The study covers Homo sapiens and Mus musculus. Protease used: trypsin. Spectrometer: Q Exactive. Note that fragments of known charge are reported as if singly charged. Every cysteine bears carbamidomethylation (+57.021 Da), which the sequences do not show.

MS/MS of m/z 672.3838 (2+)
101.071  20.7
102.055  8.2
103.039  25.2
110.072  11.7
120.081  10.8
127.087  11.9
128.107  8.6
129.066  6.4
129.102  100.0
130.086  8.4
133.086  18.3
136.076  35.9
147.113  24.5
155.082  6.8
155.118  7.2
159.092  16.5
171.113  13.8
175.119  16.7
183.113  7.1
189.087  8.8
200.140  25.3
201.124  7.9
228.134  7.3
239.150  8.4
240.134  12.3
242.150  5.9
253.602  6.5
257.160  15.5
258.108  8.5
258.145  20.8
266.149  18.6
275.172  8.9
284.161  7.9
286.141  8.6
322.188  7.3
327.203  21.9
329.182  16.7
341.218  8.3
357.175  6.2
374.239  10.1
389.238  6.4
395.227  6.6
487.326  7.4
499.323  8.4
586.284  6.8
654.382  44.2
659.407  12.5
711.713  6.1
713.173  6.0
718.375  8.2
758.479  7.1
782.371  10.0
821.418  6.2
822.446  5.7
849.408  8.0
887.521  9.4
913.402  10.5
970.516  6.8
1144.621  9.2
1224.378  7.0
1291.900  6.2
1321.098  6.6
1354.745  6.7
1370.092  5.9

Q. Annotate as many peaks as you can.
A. 101.071 [immonium Q]; 102.055 [immonium E]; 129.102 [y1-H2O]; 130.086 [y1-NH3]; 147.113 [y1]; 183.113 [b2-NH3]; 200.140 [b2]; 257.160 [y2-H2O]; 258.145 [y2-NH3]; 275.172 [y2]; 329.182 [b3]; 341.218 [int. LVQ]; 357.175 [int. QEV]; 374.239 [y3]; 487.326 [y4]; 586.284 [b5]; 659.407 [y6]; 758.479 [y7]; 887.521 [y8]; 970.516 [b9]; 1144.621 [y10]

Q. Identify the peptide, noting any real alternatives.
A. AKEQEVTALVQK [0.90]

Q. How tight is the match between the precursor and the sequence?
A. Theoretical m/z 672.3801; mass error +5.5 ppm.